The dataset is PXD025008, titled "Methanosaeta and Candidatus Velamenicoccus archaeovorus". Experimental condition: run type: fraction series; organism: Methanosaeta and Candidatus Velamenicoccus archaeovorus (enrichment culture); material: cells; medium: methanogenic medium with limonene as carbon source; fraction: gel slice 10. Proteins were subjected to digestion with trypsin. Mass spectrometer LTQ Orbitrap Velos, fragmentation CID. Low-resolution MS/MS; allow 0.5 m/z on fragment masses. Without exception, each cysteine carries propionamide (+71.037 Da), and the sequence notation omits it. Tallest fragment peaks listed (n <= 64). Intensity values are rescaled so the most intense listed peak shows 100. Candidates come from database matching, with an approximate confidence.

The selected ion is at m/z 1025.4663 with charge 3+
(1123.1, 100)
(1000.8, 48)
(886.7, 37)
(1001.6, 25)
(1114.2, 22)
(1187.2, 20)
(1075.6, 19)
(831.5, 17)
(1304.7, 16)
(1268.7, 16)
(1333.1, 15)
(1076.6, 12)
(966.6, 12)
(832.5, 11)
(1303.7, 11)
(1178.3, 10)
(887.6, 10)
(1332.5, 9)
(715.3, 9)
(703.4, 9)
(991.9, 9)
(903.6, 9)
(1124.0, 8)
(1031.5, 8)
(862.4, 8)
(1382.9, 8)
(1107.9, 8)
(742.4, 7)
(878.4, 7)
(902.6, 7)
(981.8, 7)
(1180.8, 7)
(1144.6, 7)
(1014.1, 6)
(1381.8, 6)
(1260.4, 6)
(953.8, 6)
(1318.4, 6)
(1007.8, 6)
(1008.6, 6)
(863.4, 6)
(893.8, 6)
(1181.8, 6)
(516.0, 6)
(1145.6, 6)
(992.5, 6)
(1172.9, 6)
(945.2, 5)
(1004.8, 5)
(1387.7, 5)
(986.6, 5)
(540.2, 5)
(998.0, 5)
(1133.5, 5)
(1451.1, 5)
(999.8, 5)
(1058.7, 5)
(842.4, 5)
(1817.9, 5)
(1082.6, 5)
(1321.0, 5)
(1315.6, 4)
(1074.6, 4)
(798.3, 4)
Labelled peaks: 715.3 (y5), 862.4 (y6 +F), 1144.6 (y9 +NPA), 1387.7 (y11 +EN), 886.7 (y15^2), 1000.8 (y17^2 +PM), 1332.5 (y22^2), 1381.8 (y23^2 +V), 540.2 (b5), 703.4 (b6 +Y), 831.5 (b7 +Q), 1075.6 (b9 +PF), 1303.7 (b11 +PM), 1180.8 (b21^2), 1014.1 (b18-18^2), 832.5 (b7 iso1), 863.4 (y6 iso1), 1076.6 (b9 iso1), 1145.6 (y9 iso1)
Proposed peptide: NVVVQYQPFPMPSSLENNPAFM[Oxidation]M[Oxidation]DMR
Probability: 0.35
Competing matches: NVVVQYQPFPMPSSLENNPAFMM[Oxidation]DM[Oxidation]R, 0.30; NVVVQYQPFPMPSSLENNPAFM[Oxidation]MDM[Oxidation]R, 0.30
The peaks do not settle the modification site.
Measured neutral mass: 3073.377 Da